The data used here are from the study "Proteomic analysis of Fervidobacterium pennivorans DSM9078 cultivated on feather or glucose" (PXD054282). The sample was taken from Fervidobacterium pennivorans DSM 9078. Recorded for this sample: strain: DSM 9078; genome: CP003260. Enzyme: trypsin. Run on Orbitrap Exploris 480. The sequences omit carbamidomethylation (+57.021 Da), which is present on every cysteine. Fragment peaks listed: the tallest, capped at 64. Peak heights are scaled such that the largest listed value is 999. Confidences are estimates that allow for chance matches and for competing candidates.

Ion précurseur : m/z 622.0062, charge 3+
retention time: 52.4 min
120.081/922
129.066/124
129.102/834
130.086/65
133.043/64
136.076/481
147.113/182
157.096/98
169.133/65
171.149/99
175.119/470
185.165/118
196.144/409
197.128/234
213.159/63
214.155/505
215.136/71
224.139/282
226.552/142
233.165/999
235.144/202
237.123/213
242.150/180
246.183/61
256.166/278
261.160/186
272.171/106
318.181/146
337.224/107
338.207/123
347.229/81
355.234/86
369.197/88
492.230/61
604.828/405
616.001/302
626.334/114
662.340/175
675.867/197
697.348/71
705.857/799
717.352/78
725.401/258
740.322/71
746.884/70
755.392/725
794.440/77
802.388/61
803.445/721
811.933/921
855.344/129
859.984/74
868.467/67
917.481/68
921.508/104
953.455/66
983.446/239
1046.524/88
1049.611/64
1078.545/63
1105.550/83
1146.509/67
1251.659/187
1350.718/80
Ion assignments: 175.119 = y1 | 214.155 = a2 | 224.139 = b2-18 | 242.150 = b2 | 337.224 = b3-18 | 338.207 = b3-17 | 355.234 = b3 | 369.197 = y3 | 604.828 = y10(2+) | 616.001 = precursor-18(3+) | 662.340 = y11(2+) | 697.348 = y12-17(2+) | 705.857 = y12(2+) | 746.884 = y13-17(2+) | 755.392 = y13(2+) | 811.933 = y14(2+) | 868.467 = y15(2+) | 1078.545 = y9-17
Hits:
1. QIIVSDIAQLREEGHR - 99%
PTMs: none
Molecular formula: C79H134N26O26
Calculated monoisotopic mass: 1862.9963 Da
Precursor error: +0.3 ppm
Share of listed intensity explained: 37%
Cleavages seen: 8 of 15
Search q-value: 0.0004
Protein's organism: Fervidobacterium pennivorans